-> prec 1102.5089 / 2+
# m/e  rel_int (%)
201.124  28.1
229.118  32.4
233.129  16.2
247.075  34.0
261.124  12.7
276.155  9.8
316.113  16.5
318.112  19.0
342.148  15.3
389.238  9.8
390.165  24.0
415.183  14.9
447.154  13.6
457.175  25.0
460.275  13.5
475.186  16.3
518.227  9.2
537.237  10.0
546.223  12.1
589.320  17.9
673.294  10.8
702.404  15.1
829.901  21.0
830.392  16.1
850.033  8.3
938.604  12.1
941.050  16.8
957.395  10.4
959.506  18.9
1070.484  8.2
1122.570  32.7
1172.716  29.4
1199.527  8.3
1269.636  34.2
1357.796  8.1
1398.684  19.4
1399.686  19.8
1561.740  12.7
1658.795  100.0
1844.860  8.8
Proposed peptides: {"EVMDAPYEFYEQIEALEK": "99%"}
Elemental formula: C100H146N20O34S | Theoretical neutral mass: 2203.0031 Da | Mass error: +0.1 ppm | Bond coverage: 14 of 17 | Protein: Putative arsenical pump-driving ATPase (sll0086, Q55794) | Protein positions: 186-203 | Protein's organism: Synechocystis sp. | Neutral mass: 2203.003 Da | Order not fixed by the main ion series: E1-V2, E11-Q12, E17-K18
Peak annotations:
* 1658.795 = y13+
* 1269.636 = y10+
* 247.075 = internal MD
* 1122.570 = y9+
* 229.118 = b2+
* 201.124 = a2+
* 457.175 = b4-H2O+
* 390.165 = internal PYE
* 829.901 = y13++
* 1399.686 = y11+ iso1
* 1398.684 = y11+
* 318.112 = internal MDA
* 959.506 = y8+
* 589.320 = y5+
* 475.186 = b4+
* 233.129 = internal PY-CO
* 342.148 = b3-H2O+
* 702.404 = y6+
* 460.275 = y4+
* 261.124 = internal PY
* 1561.740 = y12+
* 546.223 = b5+
* 537.237 = internal PYEF
* 276.155 = y2+
* 389.238 = y3+
* 518.227 = a5+
* 1844.860 = y15+

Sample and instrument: The analysed material came from Synechocystis sp. PCC 6803 substr. GT-I. The sample: strain: PCC 6803 substrain GT-I; material: cells; medium: BG-11; setting: turbidostat photobioreactor, artificial day-night light regime, 7% CO2. Proteins were digested with trypsin. Data were collected with HCD fragmentation on Q Exactive HF.